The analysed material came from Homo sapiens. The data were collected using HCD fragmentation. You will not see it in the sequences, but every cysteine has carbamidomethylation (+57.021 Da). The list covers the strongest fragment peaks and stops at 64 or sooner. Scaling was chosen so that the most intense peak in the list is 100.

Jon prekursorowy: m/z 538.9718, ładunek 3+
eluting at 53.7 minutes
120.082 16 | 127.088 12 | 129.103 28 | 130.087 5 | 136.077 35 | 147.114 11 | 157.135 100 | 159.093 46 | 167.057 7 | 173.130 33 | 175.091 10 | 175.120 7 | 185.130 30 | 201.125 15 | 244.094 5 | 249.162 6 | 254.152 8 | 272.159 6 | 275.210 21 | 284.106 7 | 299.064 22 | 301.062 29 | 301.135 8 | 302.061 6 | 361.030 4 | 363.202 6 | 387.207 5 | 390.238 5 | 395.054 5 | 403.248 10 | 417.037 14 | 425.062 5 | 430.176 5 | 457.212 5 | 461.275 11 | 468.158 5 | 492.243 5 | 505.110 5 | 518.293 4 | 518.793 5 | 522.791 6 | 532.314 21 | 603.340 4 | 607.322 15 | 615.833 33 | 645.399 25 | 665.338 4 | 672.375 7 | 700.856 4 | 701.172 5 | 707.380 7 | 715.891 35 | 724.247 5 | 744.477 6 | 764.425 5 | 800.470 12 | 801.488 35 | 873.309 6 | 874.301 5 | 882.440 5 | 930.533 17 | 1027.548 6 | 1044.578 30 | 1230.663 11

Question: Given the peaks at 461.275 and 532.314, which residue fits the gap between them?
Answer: The interval measures 71.039 and matches alanine (A), residue mass 71.037.

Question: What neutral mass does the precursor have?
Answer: The value is 1613.894 Da, the product of (m/z − 1.00728) and 3.

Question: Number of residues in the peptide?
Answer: It has 15 residues.

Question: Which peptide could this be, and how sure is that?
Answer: AISLWNEGVLAADKK
P(correct): 99%

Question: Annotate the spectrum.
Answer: {"y1-H2O": 129.103, "y1-NH3": 130.087, "y1": 147.114, "a2": 157.135, "W immonium": 159.093, "internal IS-CO": 173.130, "b2": 185.130, "internal IS": 201.125, "internal NE": 244.094, "b3-H2O": 254.152, "y2": 275.210, "internal WN": 301.135, "internal SLW": 387.207, "y3": 390.238, "internal WNE": 430.176, "y4": 461.275, "y10++": 522.791, "y5": 532.314, "y11-NH3++": 607.322, "y11++": 615.833, "y6": 645.399, "y12++": 672.375, "y13-NH3++": 707.380, "y13++": 715.891, "y8": 801.488, "y9": 930.533, "y10-NH3": 1027.548, "y10": 1044.578, "y11": 1230.663}

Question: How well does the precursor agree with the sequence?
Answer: Calculated m/z: 538.9665; error: +9.8 ppm.